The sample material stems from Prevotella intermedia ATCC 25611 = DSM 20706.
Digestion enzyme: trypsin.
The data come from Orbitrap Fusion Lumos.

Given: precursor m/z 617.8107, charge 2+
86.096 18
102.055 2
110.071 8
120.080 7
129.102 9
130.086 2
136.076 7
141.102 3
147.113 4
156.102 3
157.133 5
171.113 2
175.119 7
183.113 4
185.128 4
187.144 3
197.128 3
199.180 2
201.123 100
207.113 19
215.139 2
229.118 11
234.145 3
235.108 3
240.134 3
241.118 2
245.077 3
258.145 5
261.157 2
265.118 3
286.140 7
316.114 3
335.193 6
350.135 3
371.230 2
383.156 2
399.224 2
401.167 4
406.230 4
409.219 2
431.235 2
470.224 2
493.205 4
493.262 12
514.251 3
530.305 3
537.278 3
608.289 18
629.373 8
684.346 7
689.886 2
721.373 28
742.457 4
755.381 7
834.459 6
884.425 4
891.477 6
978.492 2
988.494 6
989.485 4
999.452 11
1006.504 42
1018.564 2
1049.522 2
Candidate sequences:
1. DIDGIIDSATSK | 0.99
Modifications: none
Elemental formula: C51H87N13O22
Theoretical neutral mass: 1233.6089 Da
Mass error: -1.6 ppm
Explained intensity: 64%
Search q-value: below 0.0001
Residues whose order the peaks leave open: D1-I2
Ions assigned:
m/z 86.096: immonium L/I
m/z 129.102: y1-H2O
m/z 130.086: y1-NH3
m/z 147.113: y1
m/z 171.113: internal-GI
m/z 201.123: a2
m/z 229.118: b2
m/z 234.145: y2
m/z 286.140: internal-IDG
m/z 335.193: y3
m/z 383.156: b4-H2O
m/z 399.224: internal-IDGI
m/z 401.167: b4
m/z 406.230: y4
m/z 409.219: y8-NH3^2
m/z 493.262: y5
m/z 514.251: b5
m/z 608.289: y6
m/z 721.373: y7
m/z 834.459: y8
m/z 891.477: y9
m/z 988.494: y10-H2O
m/z 989.485: y10-NH3
m/z 1006.504: y10
Probably mixed in: SFDEAFQYAR (2+), giving y1 175.119, b2 235.108, b3 350.135, y4 537.278, y5 684.346, y6 755.381, y7 884.425, y8 999.452